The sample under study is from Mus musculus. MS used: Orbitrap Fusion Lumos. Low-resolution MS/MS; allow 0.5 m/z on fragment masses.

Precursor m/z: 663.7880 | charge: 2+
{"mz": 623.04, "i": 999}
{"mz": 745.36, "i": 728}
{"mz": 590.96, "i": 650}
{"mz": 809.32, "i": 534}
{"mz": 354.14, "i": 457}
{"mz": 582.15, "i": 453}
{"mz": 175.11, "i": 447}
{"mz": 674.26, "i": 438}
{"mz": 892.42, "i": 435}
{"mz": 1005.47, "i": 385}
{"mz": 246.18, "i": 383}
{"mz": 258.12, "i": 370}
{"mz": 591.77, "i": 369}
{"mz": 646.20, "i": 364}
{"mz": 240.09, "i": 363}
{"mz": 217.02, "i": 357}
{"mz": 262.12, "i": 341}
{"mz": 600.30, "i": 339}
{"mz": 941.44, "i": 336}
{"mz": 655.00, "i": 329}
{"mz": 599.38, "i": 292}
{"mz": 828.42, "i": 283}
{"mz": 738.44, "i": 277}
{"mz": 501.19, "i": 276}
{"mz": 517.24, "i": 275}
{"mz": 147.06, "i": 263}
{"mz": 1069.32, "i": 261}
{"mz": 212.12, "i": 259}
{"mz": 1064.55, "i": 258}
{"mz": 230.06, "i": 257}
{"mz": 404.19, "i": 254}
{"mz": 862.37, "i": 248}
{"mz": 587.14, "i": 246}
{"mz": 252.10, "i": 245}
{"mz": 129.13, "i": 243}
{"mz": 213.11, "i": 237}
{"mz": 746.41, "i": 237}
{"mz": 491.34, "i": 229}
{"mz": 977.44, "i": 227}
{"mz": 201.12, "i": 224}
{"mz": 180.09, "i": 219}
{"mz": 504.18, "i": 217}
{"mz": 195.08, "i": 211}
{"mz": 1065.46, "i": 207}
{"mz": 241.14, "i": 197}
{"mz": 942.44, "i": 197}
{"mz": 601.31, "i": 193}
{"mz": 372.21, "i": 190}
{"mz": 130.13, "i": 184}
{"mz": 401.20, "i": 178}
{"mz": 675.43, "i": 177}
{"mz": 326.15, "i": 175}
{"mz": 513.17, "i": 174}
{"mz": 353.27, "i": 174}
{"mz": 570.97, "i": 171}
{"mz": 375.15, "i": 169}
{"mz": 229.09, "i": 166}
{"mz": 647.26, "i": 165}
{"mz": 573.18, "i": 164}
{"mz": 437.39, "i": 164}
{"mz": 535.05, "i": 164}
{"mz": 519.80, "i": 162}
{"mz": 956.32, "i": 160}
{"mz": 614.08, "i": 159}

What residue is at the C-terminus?
It is arginine (R).

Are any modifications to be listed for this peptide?
Reportable modification: yes; oxidation on M4 and oxidation on M7.

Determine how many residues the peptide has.
Number of residues: 11.

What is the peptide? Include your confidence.
QELM[+15.9949]ASM[+15.9949]EEAR, 99%

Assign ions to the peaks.
- y1, 175.11
- y2, 246.18
- y3, 375.15
- y4, 504.18
- y5(2+), 326.15
- y6, 738.44
- y7, 809.32
- y8, 956.32
- b2, 258.12
- y2-17, 229.09
- b2-18, 240.09
- b3-18, 353.27
- b3-17, 354.14
- b4-17, 501.19
- a2, 230.06
- precursor-18(2+), 655.00

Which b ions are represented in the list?
b2.

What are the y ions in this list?
y1, y2, y3, y4, y5, y6, y7 and y8.

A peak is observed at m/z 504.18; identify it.
m/z 504.18 is y4: the last 4 residues (EEAR), charge 1+.